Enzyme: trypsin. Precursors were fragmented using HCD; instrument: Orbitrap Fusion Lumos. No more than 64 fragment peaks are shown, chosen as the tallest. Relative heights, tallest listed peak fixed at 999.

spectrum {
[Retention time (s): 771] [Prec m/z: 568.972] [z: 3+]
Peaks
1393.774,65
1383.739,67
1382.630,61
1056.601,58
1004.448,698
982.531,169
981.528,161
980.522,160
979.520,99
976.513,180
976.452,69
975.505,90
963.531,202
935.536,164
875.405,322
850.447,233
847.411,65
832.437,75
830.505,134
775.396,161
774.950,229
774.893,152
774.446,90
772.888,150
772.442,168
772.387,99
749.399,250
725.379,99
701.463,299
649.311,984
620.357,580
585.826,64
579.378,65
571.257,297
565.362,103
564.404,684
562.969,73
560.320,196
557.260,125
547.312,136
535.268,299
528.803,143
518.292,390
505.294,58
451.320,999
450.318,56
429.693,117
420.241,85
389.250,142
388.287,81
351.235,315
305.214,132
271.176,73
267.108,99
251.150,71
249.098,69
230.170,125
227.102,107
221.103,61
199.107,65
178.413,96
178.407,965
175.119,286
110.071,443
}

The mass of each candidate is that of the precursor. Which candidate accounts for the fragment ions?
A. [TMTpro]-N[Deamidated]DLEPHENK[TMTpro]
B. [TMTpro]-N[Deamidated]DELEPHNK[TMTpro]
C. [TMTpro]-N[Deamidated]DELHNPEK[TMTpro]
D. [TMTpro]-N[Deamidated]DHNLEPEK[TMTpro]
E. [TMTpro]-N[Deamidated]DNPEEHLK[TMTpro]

(E)
Matching b and y ions: 5 for A, 5 for B, 4 for C, 4 for D and 14 for E.

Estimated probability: 0.99
Ion assignments: 451.320 y1 +K[TMTpro], 564.404 y2 +L, 701.463 y3 +H, 351.235 y3++, 830.505 y4 +E, 1056.601 y6 +PE, 528.803 y6++, 585.826 y7++ +N, 420.241 b1 +[TMTpro]-N[Deamidated], 535.268 b2 +D, 649.311 b3 +N, 875.405 b5 +PE, 1004.448 b6 +E, 571.257 b7++ +H, 847.411 a5, 976.452 a6, 562.969 parent-H2O+++, 199.107 PE-CO internal, 227.102 PE internal, 249.098 EH-H2O internal, 251.150 HL internal, 267.108 EH internal, 110.071 imm. H, 305.214 intact tag